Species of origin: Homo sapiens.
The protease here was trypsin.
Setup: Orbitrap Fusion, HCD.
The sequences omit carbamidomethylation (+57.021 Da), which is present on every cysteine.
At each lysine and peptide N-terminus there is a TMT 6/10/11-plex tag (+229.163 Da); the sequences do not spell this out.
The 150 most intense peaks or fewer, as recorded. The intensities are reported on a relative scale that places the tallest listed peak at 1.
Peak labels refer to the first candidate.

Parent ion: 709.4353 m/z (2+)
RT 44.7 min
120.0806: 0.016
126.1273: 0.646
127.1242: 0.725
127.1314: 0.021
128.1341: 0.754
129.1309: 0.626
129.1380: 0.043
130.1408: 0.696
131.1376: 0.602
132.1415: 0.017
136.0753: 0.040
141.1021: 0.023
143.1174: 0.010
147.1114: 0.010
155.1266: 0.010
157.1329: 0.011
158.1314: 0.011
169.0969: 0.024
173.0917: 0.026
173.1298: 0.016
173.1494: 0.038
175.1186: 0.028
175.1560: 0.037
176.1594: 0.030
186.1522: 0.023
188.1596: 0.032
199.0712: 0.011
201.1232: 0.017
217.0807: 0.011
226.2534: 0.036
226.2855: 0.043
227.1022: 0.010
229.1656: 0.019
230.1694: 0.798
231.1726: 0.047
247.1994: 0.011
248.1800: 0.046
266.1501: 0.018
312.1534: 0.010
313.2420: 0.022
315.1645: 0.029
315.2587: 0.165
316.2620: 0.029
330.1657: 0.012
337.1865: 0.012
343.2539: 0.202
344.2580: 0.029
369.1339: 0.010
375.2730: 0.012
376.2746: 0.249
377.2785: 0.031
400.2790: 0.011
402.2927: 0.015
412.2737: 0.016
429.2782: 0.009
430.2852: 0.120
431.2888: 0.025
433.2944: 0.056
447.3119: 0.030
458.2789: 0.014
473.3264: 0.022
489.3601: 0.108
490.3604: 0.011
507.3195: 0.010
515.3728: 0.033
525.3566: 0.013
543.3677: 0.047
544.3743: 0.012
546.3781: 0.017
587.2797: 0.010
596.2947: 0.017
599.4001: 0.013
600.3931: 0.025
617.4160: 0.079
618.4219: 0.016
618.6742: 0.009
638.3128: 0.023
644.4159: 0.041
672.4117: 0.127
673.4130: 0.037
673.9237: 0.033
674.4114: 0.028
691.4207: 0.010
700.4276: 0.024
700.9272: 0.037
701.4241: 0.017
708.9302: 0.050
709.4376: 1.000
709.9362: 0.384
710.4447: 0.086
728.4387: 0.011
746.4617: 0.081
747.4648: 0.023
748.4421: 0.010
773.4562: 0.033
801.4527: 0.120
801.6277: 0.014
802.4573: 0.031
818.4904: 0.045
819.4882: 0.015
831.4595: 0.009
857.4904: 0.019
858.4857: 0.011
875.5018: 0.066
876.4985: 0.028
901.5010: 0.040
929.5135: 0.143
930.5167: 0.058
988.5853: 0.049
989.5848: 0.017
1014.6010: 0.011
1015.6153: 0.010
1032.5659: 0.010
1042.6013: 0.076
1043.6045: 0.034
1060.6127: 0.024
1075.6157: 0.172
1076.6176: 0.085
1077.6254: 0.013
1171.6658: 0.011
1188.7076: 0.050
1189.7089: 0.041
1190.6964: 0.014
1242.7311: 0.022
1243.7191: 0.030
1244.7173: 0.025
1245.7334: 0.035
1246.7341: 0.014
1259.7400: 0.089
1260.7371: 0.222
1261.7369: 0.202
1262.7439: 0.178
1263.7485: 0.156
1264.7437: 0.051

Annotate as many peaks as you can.
| m/z | ion |
|---|---|
| 126.1273 | reporter ion |
| 127.1242 | reporter ion |
| 127.1314 | reporter ion |
| 128.1341 | reporter ion |
| 129.1309 | reporter ion |
| 129.1380 | reporter ion |
| 130.1408 | reporter ion |
| 131.1376 | reporter ion |
| 132.1415 | reporter ion M+1 |
| 173.1298 | internal-SL-CO |
| 201.1232 | internal-SL |
| 230.1694 | cleaved tag |
| 231.1726 | cleaved tag M+1 |
| 312.1534 | internal-SLE-H2O |
| 315.2587 | a1+ |
| 316.2620 | a1+ M+1 |
| 330.1657 | internal-SLE |
| 343.2539 | b1+ |
| 344.2580 | b1+ M+1 |
| 376.2746 | y1+ |
| 377.2785 | y1+ M+1 |
| 402.2927 | a2+ |
| 412.2737 | b2-H2O+ |
| 430.2852 | b2+ |
| 431.2888 | b2+ M+1 |
| 489.3601 | y2+ |
| 490.3604 | y2+ M+1 |
| 515.3728 | a3+ |
| 525.3566 | b3-H2O+ |
| 543.3677 | b3+ |
| 544.3743 | b3+ M+1 |
| 600.3931 | y3-NH3+ |
| 617.4160 | y3+ |
| 618.4219 | y3+ M+1 |
| 644.4159 | a4+ |
| 672.4117 | b4+ |
| 673.4130 | b4+ M+1 |
| 674.4114 | b4+ M+2 |
| 700.4276 | p-H2O++ |
| 700.9272 | p-NH3++ |
| 701.4241 | p-NH3++ M+1 |
| 709.4376 | p++ |
| 709.9362 | p++ M+1 |
| 746.4617 | y4+ |
| 747.4648 | y4+ M+1 |
| 773.4562 | a5+ |
| 801.4527 | b5+ |
| 802.4573 | b5+ M+1 |
| 857.4904 | y5-H2O+ |
| 875.5018 | y5+ |
| 876.4985 | y5+ M+1 |
| 929.5135 | b6+ |
| 930.5167 | b6+ M+1 |
| 988.5853 | y6+ |
| 989.5848 | y6+ M+1 |
| 1014.6010 | a7+ |
| 1042.6013 | b7+ |
| 1043.6045 | b7+ M+1 |
| 1075.6157 | y7+ |
| 1076.6176 | y7+ M+1 |
| 1077.6254 | y7+ M+2 |

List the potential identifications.
ISLEEQLK
Confidence in the match: 99%

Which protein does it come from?
Rab GTPase-binding effector protein 1 (RABEP1, Q15276), residues 777 to 784.

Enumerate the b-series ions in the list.
b1, b2, b3, b4, b5, b6 and b7.

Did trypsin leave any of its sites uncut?
None present.